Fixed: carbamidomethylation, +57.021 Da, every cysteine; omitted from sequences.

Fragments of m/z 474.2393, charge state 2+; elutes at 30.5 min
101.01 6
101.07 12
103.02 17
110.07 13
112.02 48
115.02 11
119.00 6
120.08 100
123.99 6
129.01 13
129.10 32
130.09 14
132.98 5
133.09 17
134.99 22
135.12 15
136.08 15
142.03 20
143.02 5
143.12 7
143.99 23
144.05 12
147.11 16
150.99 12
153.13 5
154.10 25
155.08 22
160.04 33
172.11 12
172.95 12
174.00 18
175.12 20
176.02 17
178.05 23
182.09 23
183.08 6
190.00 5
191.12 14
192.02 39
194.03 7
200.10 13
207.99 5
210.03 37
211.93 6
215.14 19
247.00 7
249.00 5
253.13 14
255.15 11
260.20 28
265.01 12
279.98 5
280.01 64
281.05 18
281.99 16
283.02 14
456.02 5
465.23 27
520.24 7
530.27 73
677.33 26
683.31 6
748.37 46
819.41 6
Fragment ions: 175.12 -> y1, 530.27 -> y6, 677.33 -> y7, 748.37 -> y8, 819.41 -> y9, 200.10 -> b2, 255.15 -> y2-NH3, 182.09 -> b2-H2O, 183.08 -> b2-NH3, 253.13 -> b3-H2O, 101.07 -> a1, 172.11 -> a2, 465.23 -> p-H2O^2+, 120.08 -> imm. F
Putative peptide: QAAFGGSGPR [confident, 99%]
Mods: none | Formula: C40H62N14O13 | Share of listed intensity explained: 33% | Bonds covered: 5 of 9 | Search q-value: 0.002 | Source protein: ATP-dependent DNA helicase Q4 (Recql4, Q75NR7) | Precursor neutral mass: 946.464 Da | Residues whose order the peaks leave open: G5-P9

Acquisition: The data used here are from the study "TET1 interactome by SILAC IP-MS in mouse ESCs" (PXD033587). Sample origin: Mus musculus. Sample conditions: material: embryonic stem cells; silac mix: Tet1 FLAG IP (light) vs empty vector IP (heavy). Enzymatic digestion was performed using trypsin. For these measurements the instrument was LTQ Orbitrap Velos and fragmentation was done by HCD.